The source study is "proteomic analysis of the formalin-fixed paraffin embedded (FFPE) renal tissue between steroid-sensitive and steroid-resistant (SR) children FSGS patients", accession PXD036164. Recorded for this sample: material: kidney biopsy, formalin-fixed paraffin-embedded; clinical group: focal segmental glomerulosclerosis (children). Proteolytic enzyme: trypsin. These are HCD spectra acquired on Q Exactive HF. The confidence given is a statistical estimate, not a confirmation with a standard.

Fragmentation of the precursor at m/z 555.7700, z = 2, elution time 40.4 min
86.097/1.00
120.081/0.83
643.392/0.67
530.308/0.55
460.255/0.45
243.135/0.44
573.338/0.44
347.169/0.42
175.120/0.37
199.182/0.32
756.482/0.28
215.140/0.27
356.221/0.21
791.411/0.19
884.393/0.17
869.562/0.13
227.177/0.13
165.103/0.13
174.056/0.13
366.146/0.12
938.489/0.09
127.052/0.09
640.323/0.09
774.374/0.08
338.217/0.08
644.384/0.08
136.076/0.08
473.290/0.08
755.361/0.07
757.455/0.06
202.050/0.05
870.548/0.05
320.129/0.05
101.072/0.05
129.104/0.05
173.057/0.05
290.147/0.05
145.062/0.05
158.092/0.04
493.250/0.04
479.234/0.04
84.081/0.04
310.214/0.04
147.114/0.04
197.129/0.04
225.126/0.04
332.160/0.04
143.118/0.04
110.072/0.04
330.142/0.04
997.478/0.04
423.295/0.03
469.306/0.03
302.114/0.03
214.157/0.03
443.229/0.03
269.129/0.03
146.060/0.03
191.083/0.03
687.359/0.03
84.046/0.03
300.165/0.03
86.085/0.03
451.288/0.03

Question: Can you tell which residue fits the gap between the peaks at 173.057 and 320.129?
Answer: The gap amounts to 147.072; the matching residue is phenylalanine (F) at residue mass 147.068.

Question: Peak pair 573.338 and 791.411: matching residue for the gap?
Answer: The distance between the peaks is 218.073, which fits the residue mass of tryptophan (W) with dioxidation, 218.069.

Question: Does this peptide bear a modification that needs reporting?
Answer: Yes, the peptide is modified: dioxidation on W4.

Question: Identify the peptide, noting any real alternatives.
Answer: {"GDFW[+31.9898]LLGDR": "high"}

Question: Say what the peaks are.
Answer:
86.097 Imm-L/I
120.081 Imm-F
145.062 a2
158.092 y1-17
173.057 b2
175.120 y1
199.182 internal LL-28
227.177 internal LL
290.147 y2
302.114 b3-18
320.129 b3
330.142 y3-17
347.169 y3
366.146 internal FW[+31.9898]
443.229 y4-17
460.255 y4
479.234 internal FW[+31.9898]L
573.338 y5
774.374 y6-17
791.411 y6
938.489 y7